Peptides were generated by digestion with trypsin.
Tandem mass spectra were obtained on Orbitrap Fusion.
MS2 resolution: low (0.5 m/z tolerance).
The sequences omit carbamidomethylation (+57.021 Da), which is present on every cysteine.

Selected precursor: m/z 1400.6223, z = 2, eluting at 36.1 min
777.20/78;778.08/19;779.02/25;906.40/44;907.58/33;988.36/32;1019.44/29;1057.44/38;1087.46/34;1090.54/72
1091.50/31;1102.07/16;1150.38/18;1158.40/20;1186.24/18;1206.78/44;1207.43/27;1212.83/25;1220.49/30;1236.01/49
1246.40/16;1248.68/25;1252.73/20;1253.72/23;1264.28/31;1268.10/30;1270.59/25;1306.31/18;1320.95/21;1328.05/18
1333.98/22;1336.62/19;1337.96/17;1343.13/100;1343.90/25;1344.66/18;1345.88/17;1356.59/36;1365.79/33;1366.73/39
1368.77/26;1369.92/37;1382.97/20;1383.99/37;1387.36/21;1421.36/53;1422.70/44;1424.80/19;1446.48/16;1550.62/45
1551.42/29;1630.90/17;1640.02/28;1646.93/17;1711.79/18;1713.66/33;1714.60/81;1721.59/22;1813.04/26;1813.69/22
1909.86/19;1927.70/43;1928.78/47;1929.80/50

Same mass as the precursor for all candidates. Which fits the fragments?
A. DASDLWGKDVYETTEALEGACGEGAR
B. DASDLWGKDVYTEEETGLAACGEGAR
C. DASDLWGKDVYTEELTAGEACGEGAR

A

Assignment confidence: 99%
Fragment matches:
777.20  y8
906.40  y9
1019.44  y10
1090.54  y11
1421.36  y14
1550.62  y15
1713.66  y16
1927.70  y18
1057.44  y20²⁺
1206.78  y22²⁺
1264.28  y23²⁺
1343.13  y25²⁺
988.36  b9
1087.46  b10
778.08  y8 M+1
907.58  y9 M+1
1091.50  y11 M+1
1928.78  y18 M+1